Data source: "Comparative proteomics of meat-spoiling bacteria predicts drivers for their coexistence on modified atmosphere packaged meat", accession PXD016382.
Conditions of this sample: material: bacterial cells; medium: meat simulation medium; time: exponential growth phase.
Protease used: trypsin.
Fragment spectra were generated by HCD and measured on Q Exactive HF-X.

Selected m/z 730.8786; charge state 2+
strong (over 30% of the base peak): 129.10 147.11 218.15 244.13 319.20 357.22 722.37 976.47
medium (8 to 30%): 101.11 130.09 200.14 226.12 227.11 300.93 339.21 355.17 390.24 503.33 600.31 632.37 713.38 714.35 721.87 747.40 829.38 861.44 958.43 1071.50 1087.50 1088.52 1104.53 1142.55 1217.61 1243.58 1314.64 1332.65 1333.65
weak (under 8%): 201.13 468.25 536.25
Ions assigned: 129.10 (y(1)-H2O); 319.20 (y(3)); 147.11 (y(1)); 218.15 (y(2)); 722.37 (precursor-NH3^2); 976.47 (y(9)); 244.13 (b(2)); 357.22 (b(3)); 390.24 (y(4)); 226.12 (b(2)-H2O); 1333.65 (y(12) isotope); 1332.65 (y(12)); 958.43 (b(8)); 861.44 (y(8)); 1104.53 (y(10)); 1217.61 (y(11)); 721.87 (precursor-H2O^2); 1071.50 (b(9)); 130.09 (y(1)-NH3); 600.31 (b(5)); 632.37 (y(6)); 1142.55 (b(10)); 503.33 (y(5)); 101.11 (a(1)); 829.38 (b(7)); 1087.50 (y(10)-NH3); 1314.64 (b(12)); 339.21 (b(3)-H2O); 227.11 (b(2)-NH3); 200.14 (y(2)-H2O); 747.40 (y(7)); 714.35 (b(6)); 201.13 (y(2)-NH3); 468.25 (b(4)-NH3); 536.25 (b(9)^2)
Leading candidate: KDIQDNDELATAK (highly likely)
Monoisotopic mass: 1459.7155 Da; Precursor mass error: +18.6 ppm; Bonds covered: 12 of 12; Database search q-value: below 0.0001; Precursor neutral mass: 1459.743 Da